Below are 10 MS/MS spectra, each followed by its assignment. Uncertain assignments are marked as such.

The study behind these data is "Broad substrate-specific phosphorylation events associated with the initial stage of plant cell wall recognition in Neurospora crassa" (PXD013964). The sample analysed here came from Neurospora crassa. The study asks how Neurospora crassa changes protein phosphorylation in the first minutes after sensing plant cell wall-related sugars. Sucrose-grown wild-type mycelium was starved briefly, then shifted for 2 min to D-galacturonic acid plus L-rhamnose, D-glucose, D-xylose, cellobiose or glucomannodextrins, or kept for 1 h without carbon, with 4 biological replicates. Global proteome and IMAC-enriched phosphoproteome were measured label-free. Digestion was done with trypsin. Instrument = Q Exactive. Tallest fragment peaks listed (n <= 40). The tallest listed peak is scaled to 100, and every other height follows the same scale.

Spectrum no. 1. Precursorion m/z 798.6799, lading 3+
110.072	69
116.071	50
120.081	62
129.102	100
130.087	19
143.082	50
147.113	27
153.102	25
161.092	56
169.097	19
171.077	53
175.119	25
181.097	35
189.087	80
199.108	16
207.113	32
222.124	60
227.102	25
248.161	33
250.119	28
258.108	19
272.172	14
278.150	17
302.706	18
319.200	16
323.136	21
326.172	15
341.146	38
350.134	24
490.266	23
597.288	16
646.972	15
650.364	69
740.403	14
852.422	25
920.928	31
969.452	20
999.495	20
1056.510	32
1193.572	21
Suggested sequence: STST(ph)PPSMFGQHGFGSAFGNATK
Certainty: low
Other candidates: STS(ph)TPPSMFGQHGFGSAFGNATK (very low); S(ph)TSTPPSMFGQHGFGSAFGNATK (very low); ST(ph)STPPSMFGQHGFGSAFGNATK (very low)
Same sequence; the site is what is uncertain.
Observed mass: 2393.018 Da
Fragment ions under the best match:
110.072	69 <H immonium>
116.071	50 <y2-NH3++>
120.081	62 <F immonium>
129.102	100 <y1-H2O>
130.087	19 <y1-NH3>
143.082	50 <?>
147.113	27 <y1>
153.102	25 <?>
161.092	56 <a2>
169.097	19 <?>
171.077	53 <b2-H2O>
175.119	25 <?>
181.097	35 <?>
189.087	80 <b2>
199.108	16 <?>
207.113	32 <?>
222.124	60 <?>
227.102	25 <?>
248.161	33 <y2>
250.119	28 <?>
258.108	19 <b3-H2O>
272.172	14 <?>
278.150	17 <?>
302.706	18 <?>
319.200	16 <y3>
323.136	21 <?>
326.172	15 <?>
341.146	38 <?>
350.134	24 <?>
490.266	23 <y5>
597.288	16 <y12++>
646.972	15 <?>
650.364	69 <?>
740.403	14 <?>
852.422	25 <y9>
920.928	31 <y18++>
969.452	20 <y19++>
999.495	20 <y10>
1056.510	32 <y11>
1193.572	21 <y12>

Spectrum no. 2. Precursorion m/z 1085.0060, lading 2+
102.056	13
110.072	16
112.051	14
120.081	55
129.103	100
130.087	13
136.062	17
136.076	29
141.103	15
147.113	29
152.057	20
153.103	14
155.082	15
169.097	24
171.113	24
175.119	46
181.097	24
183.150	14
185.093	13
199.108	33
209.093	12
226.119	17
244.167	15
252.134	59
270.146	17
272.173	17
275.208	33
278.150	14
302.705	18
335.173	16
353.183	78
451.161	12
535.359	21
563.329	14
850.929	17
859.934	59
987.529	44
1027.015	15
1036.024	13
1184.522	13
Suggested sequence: TPAT(ph)PPINASSSDEADFIKK
Certainty: medium
Observed mass: 2167.997 Da
Fragment ions:
102.056	13 <E immonium>
110.072	16 <?>
112.051	14 <?>
120.081	55 <F immonium>
129.103	100 <y1-H2O>
130.087	13 <y1-NH3>
136.062	17 <?>
136.076	29 <?>
141.103	15 <int PA-CO>
147.113	29 <y1>
152.057	20 <?>
153.103	14 <?>
155.082	15 <?>
169.097	24 <int PA>
171.113	24 <a2>
175.119	46 <?>
181.097	24 <b2-H2O>
183.150	14 <?>
185.093	13 <?>
199.108	33 <b2>
209.093	12 <?>
226.119	17 <?>
244.167	15 <?>
252.134	59 <b3-H2O>
270.146	17 <b3>
272.173	17 <?>
275.208	33 <y2>
278.150	14 <?>
302.705	18 <?>
335.173	16 <?>
353.183	78 <b4-H3PO4>
451.161	12 <b4>
535.359	21 <y4>
563.329	14 <?>
850.929	17 <y16-H2O++>
859.934	59 <y16++>
987.529	44 <?>
1027.015	15 <?>
1036.024	13 <prec-H3PO4++>
1184.522	13 <?>

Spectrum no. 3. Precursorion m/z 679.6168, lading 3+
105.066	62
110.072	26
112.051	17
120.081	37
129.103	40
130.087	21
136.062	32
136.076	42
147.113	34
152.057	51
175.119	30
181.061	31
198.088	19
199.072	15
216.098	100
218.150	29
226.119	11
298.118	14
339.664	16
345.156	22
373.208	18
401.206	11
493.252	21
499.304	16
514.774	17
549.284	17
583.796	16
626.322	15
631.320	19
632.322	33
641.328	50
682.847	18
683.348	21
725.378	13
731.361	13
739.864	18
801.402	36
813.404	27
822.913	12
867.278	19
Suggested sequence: SQFNT(ph)PSS(ph)ARPPNGGFGR
Certainty: medium
Other candidates: SQFNT(ph)PS(ph)SARPPNGGFGR (very low)
Same sequence; the site is what is uncertain.
Observed mass: 2035.829 Da
Fragment ions under the best match:
105.066	62 <?>
110.072	26 <?>
112.051	17 <?>
120.081	37 <F immonium>
129.103	40 <?>
130.087	21 <?>
136.062	32 <?>
136.076	42 <?>
147.113	34 <?>
152.057	51 <?>
175.119	30 <y1>
181.061	31 <?>
198.088	19 <b2-H2O>
199.072	15 <b2-NH3>
216.098	100 <b2>
218.150	29 <?>
226.119	11 <?>
298.118	14 <?>
339.664	16 <?>
345.156	22 <b3-H2O>
373.208	18 <?>
401.206	11 <y8++>
493.252	21 <y5>
499.304	16 <?>
514.774	17 <y10++>
549.284	17 <y11-H3PO4++>
583.796	16 <?>
626.322	15 <?>
631.320	19 <?>
632.322	33 <?>
641.328	50 <y13-H3PO4++>
682.847	18 <?>
683.348	21 <?>
725.378	13 <?>
731.361	13 <?>
739.864	18 <?>
801.402	36 <y8>
813.404	27 <?>
822.913	12 <?>
867.278	19 <?>

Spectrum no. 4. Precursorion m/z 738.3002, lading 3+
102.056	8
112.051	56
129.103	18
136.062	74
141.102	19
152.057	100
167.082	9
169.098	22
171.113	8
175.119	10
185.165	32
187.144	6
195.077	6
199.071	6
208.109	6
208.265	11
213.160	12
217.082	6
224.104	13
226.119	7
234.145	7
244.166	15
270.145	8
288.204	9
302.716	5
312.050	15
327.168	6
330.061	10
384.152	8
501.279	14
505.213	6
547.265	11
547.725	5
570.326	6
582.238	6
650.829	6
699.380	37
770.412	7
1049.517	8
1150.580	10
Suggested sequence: ANSEPS(ph)PPATDS(ph)EAPTPQTR
Certainty: very low
Other candidates: ANSEPS(ph)PPAT(ph)DSEAPTPQTR (very low); ANS(ph)EPS(ph)PPATDSEAPTPQTR (very low); ANS(ph)EPSPPATDS(ph)EAPTPQTR (very low)
Same sequence; the site is what is uncertain.
Observed mass: 2211.879 Da
Fragment ions under the best match:
102.056	8 <E immonium>
112.051	56 <?>
129.103	18 <?>
136.062	74 <?>
141.102	19 <?>
152.057	100 <?>
167.082	9 <?>
169.098	22 <?>
171.113	8 <?>
175.119	10 <y1>
185.165	32 <?>
187.144	6 <?>
195.077	6 <?>
199.071	6 <?>
208.109	6 <?>
208.265	11 <?>
213.160	12 <?>
217.082	6 <?>
224.104	13 <?>
226.119	7 <?>
234.145	7 <?>
244.166	15 <?>
270.145	8 <?>
288.204	9 <?>
302.716	5 <?>
312.050	15 <?>
327.168	6 <?>
330.061	10 <?>
384.152	8 <b4-H2O>
501.279	14 <y4>
505.213	6 <?>
547.265	11 <?>
547.725	5 <?>
570.326	6 <?>
582.238	6 <y10-H2O++>
650.829	6 <?>
699.380	37 <y6>
770.412	7 <y7>
1049.517	8 <?>
1150.580	10 <?>

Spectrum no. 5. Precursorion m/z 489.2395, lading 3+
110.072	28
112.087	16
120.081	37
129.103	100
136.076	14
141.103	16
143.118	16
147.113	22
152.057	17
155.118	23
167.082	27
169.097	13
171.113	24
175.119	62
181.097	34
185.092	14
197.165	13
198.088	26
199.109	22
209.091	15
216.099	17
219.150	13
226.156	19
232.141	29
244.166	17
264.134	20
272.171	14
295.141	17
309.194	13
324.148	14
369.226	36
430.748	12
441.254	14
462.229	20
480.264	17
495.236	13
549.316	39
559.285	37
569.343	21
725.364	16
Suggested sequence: KIAPTNTT(ph)PTEGR
Certainty: low
Other candidates: KIAPTNT(ph)TPTEGR (very low); KIAPT(ph)NTTPTEGR (very low)
Same sequence; the site is what is uncertain.
Observed mass: 1464.697 Da
Fragment ions under the best match:
110.072	28 <?>
112.087	16 <R-NH3 immonium>
120.081	37 <?>
129.103	100 <?>
136.076	14 <?>
141.103	16 <?>
143.118	16 <?>
147.113	22 <?>
152.057	17 <?>
155.118	23 <?>
167.082	27 <?>
169.097	13 <?>
171.113	24 <?>
175.119	62 <y1>
181.097	34 <y3++>
185.092	14 <?>
197.165	13 <?>
198.088	26 <?>
199.109	22 <?>
209.091	15 <?>
216.099	17 <?>
219.150	13 <?>
226.156	19 <?>
232.141	29 <y2>
244.166	17 <?>
264.134	20 <?>
272.171	14 <?>
295.141	17 <?>
309.194	13 <?>
324.148	14 <?>
369.226	36 <?>
430.748	12 <?>
441.254	14 <?>
462.229	20 <y4>
480.264	17 <?>
495.236	13 <?>
549.316	39 <?>
559.285	37 <y5>
569.343	21 <?>
725.364	16 <?>

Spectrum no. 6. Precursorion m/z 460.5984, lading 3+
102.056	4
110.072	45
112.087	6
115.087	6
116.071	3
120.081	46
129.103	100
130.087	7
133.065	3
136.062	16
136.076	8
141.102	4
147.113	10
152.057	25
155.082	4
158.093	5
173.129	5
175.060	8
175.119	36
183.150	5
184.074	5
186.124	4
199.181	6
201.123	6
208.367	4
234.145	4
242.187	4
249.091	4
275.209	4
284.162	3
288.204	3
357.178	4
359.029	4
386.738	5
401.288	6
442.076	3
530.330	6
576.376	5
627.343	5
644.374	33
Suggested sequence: M(ox)TESILLSTLKK
Certainty: fairly high
Calculated mass: 1378.7742 Da; Mass error: -0.6 ppm; Observed mass: 1378.773 Da
Fragment ions:
102.056	4 <E immonium>
110.072	45 <?>
112.087	6 <?>
115.087	6 <?>
116.071	3 <?>
120.081	46 <?>
129.103	100 <y1-H2O>
130.087	7 <y1-NH3>
133.065	3 <?>
136.062	16 <?>
136.076	8 <?>
141.102	4 <?>
147.113	10 <y1>
152.057	25 <?>
155.082	4 <?>
158.093	5 <?>
173.129	5 <?>
175.060	8 <?>
175.119	36 <?>
183.150	5 <?>
184.074	5 <?>
186.124	4 <?>
199.181	6 <?>
201.123	6 <?>
208.367	4 <?>
234.145	4 <?>
242.187	4 <?>
249.091	4 <b2>
275.209	4 <y2>
284.162	3 <?>
288.204	3 <?>
357.178	4 <?>
359.029	4 <?>
386.738	5 <?>
401.288	6 <?>
442.076	3 <?>
530.330	6 <?>
576.376	5 <y5>
627.343	5 <?>
644.374	33 <?>

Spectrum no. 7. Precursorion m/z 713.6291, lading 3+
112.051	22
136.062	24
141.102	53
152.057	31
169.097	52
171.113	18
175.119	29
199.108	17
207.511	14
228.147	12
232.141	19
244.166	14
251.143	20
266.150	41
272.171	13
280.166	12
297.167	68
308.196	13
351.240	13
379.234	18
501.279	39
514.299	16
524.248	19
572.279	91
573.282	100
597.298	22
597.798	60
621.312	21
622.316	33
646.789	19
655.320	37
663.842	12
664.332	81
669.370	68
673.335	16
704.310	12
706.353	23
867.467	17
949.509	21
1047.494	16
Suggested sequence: RRFSGSTAAS(ph)GNQS(ph)PNGER
Certainty: very low
Other candidates: RRFSGS(ph)TAASGNQS(ph)PNGER (very low); RRFSGST(ph)AASGNQS(ph)PNGER (very low); RRFS(ph)GSTAASGNQS(ph)PNGER (very low)
Same sequence; the site is what is uncertain.
Observed mass: 2137.865 Da
Fragment ions under the best match:
112.051	22 <?>
136.062	24 <?>
141.102	53 <?>
152.057	31 <?>
169.097	52 <?>
171.113	18 <?>
175.119	29 <y1>
199.108	17 <?>
207.511	14 <?>
228.147	12 <?>
232.141	19 <?>
244.166	14 <?>
251.143	20 <?>
266.150	41 <?>
272.171	13 <?>
280.166	12 <?>
297.167	68 <?>
308.196	13 <?>
351.240	13 <?>
379.234	18 <?>
501.279	39 <?>
514.299	16 <?>
524.248	19 <?>
572.279	91 <y5>
573.282	100 <?>
597.298	22 <?>
597.798	60 <?>
621.312	21 <?>
622.316	33 <?>
646.789	19 <?>
655.320	37 <?>
663.842	12 <?>
664.332	81 <?>
669.370	68 <?>
673.335	16 <?>
704.310	12 <?>
706.353	23 <?>
867.467	17 <?>
949.509	21 <?>
1047.494	16 <?>

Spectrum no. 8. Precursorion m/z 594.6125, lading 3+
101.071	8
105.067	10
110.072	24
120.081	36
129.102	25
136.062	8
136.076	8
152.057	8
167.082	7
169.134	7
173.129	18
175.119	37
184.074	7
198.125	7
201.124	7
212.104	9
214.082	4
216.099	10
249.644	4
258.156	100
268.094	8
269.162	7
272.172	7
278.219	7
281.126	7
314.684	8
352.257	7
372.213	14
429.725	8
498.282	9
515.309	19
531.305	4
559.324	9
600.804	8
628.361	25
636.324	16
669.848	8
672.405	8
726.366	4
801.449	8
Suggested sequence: SQS(ph)KANLDDIDPSRR
Certainty: fairly high
Other candidates: S(ph)QSKANLDDIDPSRR (very low)
Same sequence; the site is what is uncertain.
Calculated mass: 1780.8105 Da; Mass error: +2.9 ppm; Observed mass: 1780.816 Da
Fragment ions under the best match:
101.071	8 <Q immonium>
105.067	10 <?>
110.072	24 <?>
120.081	36 <?>
129.102	25 <?>
136.062	8 <?>
136.076	8 <?>
152.057	8 <?>
167.082	7 <?>
169.134	7 <?>
173.129	18 <?>
175.119	37 <y1>
184.074	7 <?>
198.125	7 <?>
201.124	7 <?>
212.104	9 <?>
214.082	4 <?>
216.099	10 <b2>
249.644	4 <y4-NH3++>
258.156	100 <y4++>
268.094	8 <?>
269.162	7 <?>
272.172	7 <?>
278.219	7 <?>
281.126	7 <?>
314.684	8 <?>
352.257	7 <?>
372.213	14 <y6++>
429.725	8 <y7++>
498.282	9 <y4-NH3>
515.309	19 <y4>
531.305	4 <?>
559.324	9 <?>
600.804	8 <y10++>
628.361	25 <?>
636.324	16 <y11++>
669.848	8 <?>
672.405	8 <?>
726.366	4 <?>
801.449	8 <?>

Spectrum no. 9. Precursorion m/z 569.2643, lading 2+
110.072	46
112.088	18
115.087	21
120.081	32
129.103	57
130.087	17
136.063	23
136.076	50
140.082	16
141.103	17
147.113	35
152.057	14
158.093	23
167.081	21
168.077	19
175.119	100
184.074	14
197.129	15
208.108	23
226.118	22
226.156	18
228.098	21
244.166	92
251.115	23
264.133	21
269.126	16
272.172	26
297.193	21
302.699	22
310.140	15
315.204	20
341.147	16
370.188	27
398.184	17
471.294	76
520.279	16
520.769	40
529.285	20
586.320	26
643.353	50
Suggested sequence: (ac)-ASGT(ph)LDNLPK
Certainty: medium
Other candidates: (ac)-AS(ph)GTLDNLPK (very low)
Same sequence; the site is what is uncertain.
Observed mass: 1136.514 Da
Fragment ions under the best match:
110.072	46 <?>
112.088	18 <?>
115.087	21 <?>
120.081	32 <?>
129.103	57 <y1-H2O>
130.087	17 <y1-NH3>
136.063	23 <?>
136.076	50 <?>
140.082	16 <?>
141.103	17 <?>
147.113	35 <y1>
152.057	14 <?>
158.093	23 <?>
167.081	21 <?>
168.077	19 <?>
175.119	100 <?>
184.074	14 <?>
197.129	15 <?>
208.108	23 <?>
226.118	22 <?>
226.156	18 <y2-H2O>
228.098	21 <?>
244.166	92 <y2>
251.115	23 <?>
264.133	21 <?>
269.126	16 <?>
272.172	26 <?>
297.193	21 <?>
302.699	22 <?>
310.140	15 <?>
315.204	20 <?>
341.147	16 <b4-H3PO4>
370.188	27 <?>
398.184	17 <?>
471.294	76 <y4>
520.279	16 <prec-H3PO4++>
520.769	40 <?>
529.285	20 <?>
586.320	26 <y5>
643.353	50 <?>

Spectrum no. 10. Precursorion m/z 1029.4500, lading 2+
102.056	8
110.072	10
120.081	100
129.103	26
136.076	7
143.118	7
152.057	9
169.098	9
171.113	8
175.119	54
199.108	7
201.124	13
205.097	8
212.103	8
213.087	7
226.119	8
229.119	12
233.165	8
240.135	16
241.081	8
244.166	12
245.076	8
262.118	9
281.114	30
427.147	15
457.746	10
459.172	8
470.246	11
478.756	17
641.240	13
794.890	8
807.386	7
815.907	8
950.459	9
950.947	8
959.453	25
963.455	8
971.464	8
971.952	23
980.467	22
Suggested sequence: DVDELPYGDERPSS(ph)SRR
Certainty: very low
Other candidates: DVDELPYGDERPS(ph)SSRR (very low); DVDELPYGDERPSSS(ph)RR (very low)
Same sequence; the site is what is uncertain.
Observed mass: 2056.885 Da
Fragment ions under the best match:
102.056	8 <E immonium>
110.072	10 <?>
120.081	100 <?>
129.103	26 <?>
136.076	7 <Y immonium>
143.118	7 <?>
152.057	9 <?>
169.098	9 <?>
171.113	8 <?>
175.119	54 <y1>
199.108	7 <?>
201.124	13 <?>
205.097	8 <?>
212.103	8 <?>
213.087	7 <?>
226.119	8 <?>
229.119	12 <?>
233.165	8 <?>
240.135	16 <?>
241.081	8 <?>
244.166	12 <?>
245.076	8 <?>
262.118	9 <?>
281.114	30 <?>
427.147	15 <?>
457.746	10 <?>
459.172	8 <b4>
470.246	11 <?>
478.756	17 <y8-H3PO4++>
641.240	13 <?>
794.890	8 <?>
807.386	7 <?>
815.907	8 <y14-H3PO4++>
950.459	9 <?>
950.947	8 <?>
959.453	25 <?>
963.455	8 <?>
971.464	8 <?>
971.952	23 <y16++>
980.467	22 <prec-H3PO4++>